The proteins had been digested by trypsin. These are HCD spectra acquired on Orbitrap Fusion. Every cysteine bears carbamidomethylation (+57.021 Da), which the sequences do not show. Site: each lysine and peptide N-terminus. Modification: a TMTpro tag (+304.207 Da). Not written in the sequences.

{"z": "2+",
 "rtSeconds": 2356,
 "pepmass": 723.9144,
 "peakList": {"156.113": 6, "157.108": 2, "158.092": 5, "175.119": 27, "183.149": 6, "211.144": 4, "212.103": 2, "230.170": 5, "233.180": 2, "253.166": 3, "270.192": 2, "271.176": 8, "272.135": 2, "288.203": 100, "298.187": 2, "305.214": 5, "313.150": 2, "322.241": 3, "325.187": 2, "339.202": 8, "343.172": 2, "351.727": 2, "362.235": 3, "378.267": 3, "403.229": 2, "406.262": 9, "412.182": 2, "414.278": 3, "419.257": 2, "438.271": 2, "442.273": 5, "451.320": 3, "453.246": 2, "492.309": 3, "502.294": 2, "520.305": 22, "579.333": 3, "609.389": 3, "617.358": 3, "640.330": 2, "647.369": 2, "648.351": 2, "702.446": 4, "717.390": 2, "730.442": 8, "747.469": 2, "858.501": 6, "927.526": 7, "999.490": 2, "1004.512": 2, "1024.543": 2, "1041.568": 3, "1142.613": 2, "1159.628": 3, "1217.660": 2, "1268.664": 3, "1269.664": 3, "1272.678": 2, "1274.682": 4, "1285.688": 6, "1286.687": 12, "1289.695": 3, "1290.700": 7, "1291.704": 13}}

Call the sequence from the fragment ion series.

The uncharged mass of the precursor at m/z 723.9144 (2+) is 1445.814 Da.

Reading the y ions from the C-terminus, with water plus a proton (19.018) as the start:
y1 175.119: +156.101 = R
y2 288.203: +113.084 = L/I
y3 403.229: +115.026 = D
y ion 717.390: +314.161 = a stretch of undetermined residues
y ion 927.526: +210.136 = a gap that fits L/I + P (order open)
y ion 1041.568: +114.042 = N
MH+ minus the last y ion: 405.25 = T with the terminal +304.21

b fragments, read from the N-terminus, starting with one proton (1.007):
b1 406.262: +405.255 = T with the terminal +304.21
b2 520.305: +114.043 = N
b3 617.358: +97.053 = P
b4 730.442: +113.084 = L/I
b5 858.501: +128.059 = Q
b ion 1159.628: +301.127 = a stretch of undetermined residues
Subtracting water and the last b ion from MH+: 269.18 = a gap that fits L/I + R (order open)

The complement of y 403.229 lies 186.10 from b 858.501: a gap that fits W, or S + V (order open)

Result: TNPLQ[186.10]DLR, incomplete where a mass is shown. Read L as L or I.

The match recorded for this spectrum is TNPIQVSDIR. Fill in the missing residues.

186.10 = VS (calculated 186.100)
Its calculated mass is 1445.816 Da, and the precursor gives 1445.814.

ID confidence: 99%
Fragment annotation:
157.108  y1-H2O
158.092  y1-NH3
175.119  y1
183.149  int. PI-CO
211.144  int. PI
212.103  int. NP
270.192  y2-H2O
271.176  y2-NH3
288.203  y2
305.214  whole tag
325.187  int. NPI
339.202  int. PIQ
378.267  a1
403.229  y3
406.262  b1
438.271  int. PIQV
453.246  int. NPIQ
492.309  a2
502.294  b2-H2O
520.305  b2
617.358  b3
640.330  int. PIQVSD
702.446  a4
717.390  y6
730.442  b4
858.501  b5
927.526  y8
1024.543  y9-NH3
1041.568  y9
1159.628  b8